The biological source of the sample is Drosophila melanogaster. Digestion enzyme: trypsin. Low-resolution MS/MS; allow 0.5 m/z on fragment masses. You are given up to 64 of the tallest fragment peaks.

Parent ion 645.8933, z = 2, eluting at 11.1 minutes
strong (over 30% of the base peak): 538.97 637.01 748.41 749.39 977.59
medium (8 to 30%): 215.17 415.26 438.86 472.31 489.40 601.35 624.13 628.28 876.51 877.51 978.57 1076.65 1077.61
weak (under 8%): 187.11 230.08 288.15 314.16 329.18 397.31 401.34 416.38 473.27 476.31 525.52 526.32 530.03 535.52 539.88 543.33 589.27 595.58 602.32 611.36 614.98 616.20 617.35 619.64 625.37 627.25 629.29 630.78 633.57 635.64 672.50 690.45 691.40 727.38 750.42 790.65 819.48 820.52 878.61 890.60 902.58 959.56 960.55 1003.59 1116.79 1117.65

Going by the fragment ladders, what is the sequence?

Converting the precursor at m/z 645.8933 (2+) to neutral mass gives 1289.772 Da.

The y ions, taken from the C-terminus, build up from water plus a proton (19.018):
y2 288.15: +269.13 = a gap (could be L/I + R, in either order)
y3 401.34: +113.19 = L/I
y4 472.31: +70.97 = A
y5 601.35: +129.04 = E
y6 748.41: +147.06 = F
y7 876.51: +128.10 = K/Q
y8 977.59: +101.08 = T
y9 1076.65: +99.06 = V
Spacing between the final y ion and MH+: 214.13 = a gap (could be D + V, or L/I + T, in either order)

From a start of one proton (1.007), the b ions read from the N-terminal end:
b2 215.17: +214.16 = a gap (could be D + V, or L/I + T, in either order)
b3 314.16: +98.99 = V
b4 415.26: +101.10 = T
b5 543.33: +128.07 = K/Q
b6 690.45: +147.12 = F
b7 819.48: +129.03 = E
b8 890.60: +71.12 = A
b9 1003.59: +112.99 = L/I
b10 1116.79: +113.20 = L/I
From the last b ion up to MH+ less water: 155.98 = R

The steps fix <214.16>VT(K/Q)FEALLR, where a mass stands for residues that they leave open. Read L as L or I.

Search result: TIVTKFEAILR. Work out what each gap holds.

214.16 Da is TI, whose residues add up to 214.132.
Total: 1289.771 Da calculated, 1289.772 Da from the precursor.

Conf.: high, 99%
Assignments: 288.15 y2, 401.34 y3, 472.31 y4, 601.35 y5, 748.41 y6, 876.51 y7, 438.86 y7^2, 977.59 y8, 489.40 y8^2, 1076.65 y9, 538.97 y9^2, 595.58 y10^2, 215.17 b2, 314.16 b3, 415.26 b4, 543.33 b5, 690.45 b6, 819.48 b7, 890.60 b8, 1003.59 b9, 1116.79 b10, 959.56 y8-H2O, 672.50 b6-H2O, 187.11 a2, 637.01 p-H2O^2, 416.38 b4 M+1, 473.27 y4 M+1, 602.32 y5 M+1, 691.40 b6 M+1, 749.39 y6 M+1, 820.52 b7 M+1, 877.51 y7 M+1, 978.57 y8 M+1, 1077.61 y9 M+1, 1117.65 b10 M+1